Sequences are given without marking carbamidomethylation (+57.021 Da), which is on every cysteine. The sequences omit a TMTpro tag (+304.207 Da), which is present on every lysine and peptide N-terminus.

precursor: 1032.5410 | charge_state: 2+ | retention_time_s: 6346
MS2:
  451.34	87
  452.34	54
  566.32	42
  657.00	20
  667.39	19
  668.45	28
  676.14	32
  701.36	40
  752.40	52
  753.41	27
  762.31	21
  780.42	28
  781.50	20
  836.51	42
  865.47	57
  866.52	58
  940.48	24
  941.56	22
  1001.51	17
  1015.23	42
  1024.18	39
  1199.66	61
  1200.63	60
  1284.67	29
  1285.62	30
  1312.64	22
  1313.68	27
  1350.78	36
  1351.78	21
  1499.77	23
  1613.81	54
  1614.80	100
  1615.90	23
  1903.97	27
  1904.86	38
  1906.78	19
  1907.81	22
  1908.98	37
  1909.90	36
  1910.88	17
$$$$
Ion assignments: 451.34 -> y1, 752.40 -> y3, 865.47 -> y4, 1284.67 -> y8, 667.39 -> b4, 780.42 -> b5, 940.48 -> b6, 1199.66 -> b9, 1312.64 -> b10, 1613.81 -> b12, 762.31 -> b5-H2O, 566.32 -> y2 or b3, 753.41 -> y3 isotope, 1285.62 -> y8 isotope
Candidate: FGGTICSGDIWDK (99%)
Theoretical neutral mass: 2063.0643 Da
Precursor error: +1.5 ppm
Explained intensity: 38%
Bonds covered: 6 of 12
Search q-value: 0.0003
Protein: Complement C8 alpha chain (C8a, D3ZWD6)
Taxon: Rattus norvegicus
Neutral mass: 2063.067 Da

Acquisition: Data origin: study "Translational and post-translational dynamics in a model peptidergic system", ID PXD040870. The sample comes from Rattus norvegicus. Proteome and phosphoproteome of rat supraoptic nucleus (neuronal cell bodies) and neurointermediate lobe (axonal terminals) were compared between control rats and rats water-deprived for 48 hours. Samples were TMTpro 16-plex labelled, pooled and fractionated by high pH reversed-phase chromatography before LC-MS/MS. The proteins were cleaved with trypsin. MS2 spectra: CID, acquired on Orbitrap Fusion Lumos. Fragments were measured at unit resolution, so match them within 0.5 m/z.